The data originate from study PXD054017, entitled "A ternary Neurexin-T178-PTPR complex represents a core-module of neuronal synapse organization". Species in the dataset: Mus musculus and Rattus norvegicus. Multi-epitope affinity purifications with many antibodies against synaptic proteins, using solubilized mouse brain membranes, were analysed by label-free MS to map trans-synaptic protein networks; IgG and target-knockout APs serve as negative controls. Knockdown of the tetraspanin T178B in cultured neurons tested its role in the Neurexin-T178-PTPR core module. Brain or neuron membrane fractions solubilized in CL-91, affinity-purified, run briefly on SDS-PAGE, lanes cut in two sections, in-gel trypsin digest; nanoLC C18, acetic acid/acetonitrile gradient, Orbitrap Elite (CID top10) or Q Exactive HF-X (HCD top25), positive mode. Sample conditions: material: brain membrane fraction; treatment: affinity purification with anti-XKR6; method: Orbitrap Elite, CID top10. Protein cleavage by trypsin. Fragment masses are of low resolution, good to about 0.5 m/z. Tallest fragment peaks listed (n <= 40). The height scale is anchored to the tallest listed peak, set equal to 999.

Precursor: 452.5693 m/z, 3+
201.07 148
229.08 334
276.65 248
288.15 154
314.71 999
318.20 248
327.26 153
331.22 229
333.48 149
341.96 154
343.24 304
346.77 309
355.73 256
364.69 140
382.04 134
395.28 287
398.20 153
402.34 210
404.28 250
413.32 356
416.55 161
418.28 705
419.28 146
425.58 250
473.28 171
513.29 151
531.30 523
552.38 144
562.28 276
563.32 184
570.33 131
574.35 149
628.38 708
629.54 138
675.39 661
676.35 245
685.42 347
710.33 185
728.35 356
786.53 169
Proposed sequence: PYHATTGPLSPSK, confident
Matched intensity: 61%; Precursor neutral mass: 1354.686 Da; Peptide ends: one end was not made by the enzyme; Order not shown by the fragments: P1-H3, A4-T5, S12-K13
Peak labels: 314.71 y6(2+), 327.26 b6-18(2+), 331.22 y3, 343.24 y7(2+), 355.73 b7-18(2+), 364.69 b7(2+), 398.20 b3, 404.28 b8-18(2+), 413.32 b8(2+), 418.28 y4, 419.28 y4 13C, 513.29 b10(2+) or y5-18, 531.30 y5, 562.28 b11(2+), 570.33 b5, 628.38 y6, 629.54 y6 13C, 685.42 y7, 710.33 b7-18, 728.35 b7, 786.53 y8